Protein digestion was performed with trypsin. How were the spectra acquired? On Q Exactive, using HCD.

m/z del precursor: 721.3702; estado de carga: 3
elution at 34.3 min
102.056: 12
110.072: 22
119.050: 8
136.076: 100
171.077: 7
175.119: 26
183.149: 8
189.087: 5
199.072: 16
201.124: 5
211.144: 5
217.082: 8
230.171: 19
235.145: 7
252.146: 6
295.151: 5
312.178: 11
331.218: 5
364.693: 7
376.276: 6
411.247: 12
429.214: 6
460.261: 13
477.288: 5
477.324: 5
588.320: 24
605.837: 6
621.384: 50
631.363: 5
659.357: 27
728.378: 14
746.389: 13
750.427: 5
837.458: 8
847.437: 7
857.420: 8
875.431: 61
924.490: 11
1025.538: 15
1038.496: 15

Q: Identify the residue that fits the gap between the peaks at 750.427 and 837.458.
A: The gap equals 87.031 and corresponds to serine (S), which has a residue mass of 87.032.

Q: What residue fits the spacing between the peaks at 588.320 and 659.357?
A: The step is 71.037; alanine (A) has residue mass 71.037 and matches it.

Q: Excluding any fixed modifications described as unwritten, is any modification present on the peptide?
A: Yes. To be listed: a TMT 6/10/11-plex tag on the N-terminus.

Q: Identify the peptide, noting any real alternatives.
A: [TMT6plex]-TEQASEYVTSSEPIVHR, 99%

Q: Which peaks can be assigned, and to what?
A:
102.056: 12 [imm E]
110.072: 22 [imm H]
119.050: 8 [?]
136.076: 100 [imm Y]
171.077: 7 [internal-TS-H2O]
175.119: 26 [y1]
183.149: 8 [internal-PI-CO]
189.087: 5 [internal-TS]
199.072: 16 [internal-SE-H2O]
201.124: 5 [internal-VT]
211.144: 5 [internal-PI]
217.082: 8 [internal-SE]
230.171: 19 [cleaved tag]
235.145: 7 [?]
252.146: 6 [?]
295.151: 5 [y2-NH3]
312.178: 11 [y2]
331.218: 5 [b1]
364.693: 7 [?]
376.276: 6 [?]
411.247: 12 [y3]
429.214: 6 [?]
460.261: 13 [b2]
477.288: 5 [?]
477.324: 5 [?]
588.320: 24 [b3]
605.837: 6 [?]
621.384: 50 [y5]
631.363: 5 [a4]
659.357: 27 [b4]
728.378: 14 [b5-H2O]
746.389: 13 [b5]
750.427: 5 [y6]
837.458: 8 [y7]
847.437: 7 [a6]
857.420: 8 [b6-H2O]
875.431: 61 [b6]
924.490: 11 [y8]
1025.538: 15 [y9]
1038.496: 15 [b7]

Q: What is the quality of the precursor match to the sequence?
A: Since the calculated m/z is 721.3691, the error works out to +1.5 ppm.

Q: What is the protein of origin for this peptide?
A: Cardiomyopathy-associated protein 5 (Cmya5, Q70KF4), residues 466 to 482.

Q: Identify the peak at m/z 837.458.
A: m/z 837.458 is labelled y7, which refers to the last 7 residues (SEPIVHR), charge 1+.